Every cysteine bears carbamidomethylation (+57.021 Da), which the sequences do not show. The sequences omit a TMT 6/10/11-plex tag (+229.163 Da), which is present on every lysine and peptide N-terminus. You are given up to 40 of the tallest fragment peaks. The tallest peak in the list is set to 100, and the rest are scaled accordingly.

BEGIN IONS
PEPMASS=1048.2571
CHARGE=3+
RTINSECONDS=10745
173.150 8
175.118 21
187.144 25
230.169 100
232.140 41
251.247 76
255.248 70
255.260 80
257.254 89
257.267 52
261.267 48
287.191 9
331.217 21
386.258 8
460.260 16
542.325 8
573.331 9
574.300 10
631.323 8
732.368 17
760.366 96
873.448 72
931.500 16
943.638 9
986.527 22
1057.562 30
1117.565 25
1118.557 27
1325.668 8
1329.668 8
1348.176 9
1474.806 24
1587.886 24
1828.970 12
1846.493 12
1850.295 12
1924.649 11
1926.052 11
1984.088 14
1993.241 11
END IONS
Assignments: 175.118: y(1), 232.140: y(2), 573.331: y(5), 931.500: y(8), 1117.565: y(10), 1474.806: y(11), 1587.886: y(12), 331.217: b(1), 460.260: b(2), 574.300: b(3), 631.323: b(4), 760.366: b(5), 873.448: b(6), 986.527: b(7), 1057.562: b(8), 1329.668: b(11), 732.368: a(5), 230.169: tag ion
Proposed sequence: TENGELIATGNLLLKGEQMVVIEGR
Conf.: 99%
Formula: C131[13C]8H238N34[15N]2O43S | Error: +0.7 ppm | Explained intensity: 48% | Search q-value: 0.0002 | Observed mass: 3141.749 Da | Order not fixed by the main ion series: T9-N11, G16-E17, Q18-V20, V21-E23

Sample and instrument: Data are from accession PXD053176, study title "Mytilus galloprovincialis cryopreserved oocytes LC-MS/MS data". The sample comes from Mytilus galloprovincialis. The sample: material: oocytes; multiplexed conditions: seawater control, DMSO 1.5 M, ethylene glycol 1.5 M, each cryoprotectant with flash freezing or monitored slow freezing; fraction: 5. The peptides result from digestion with trypsin. Analysis was carried out on LTQ Orbitrap Elite.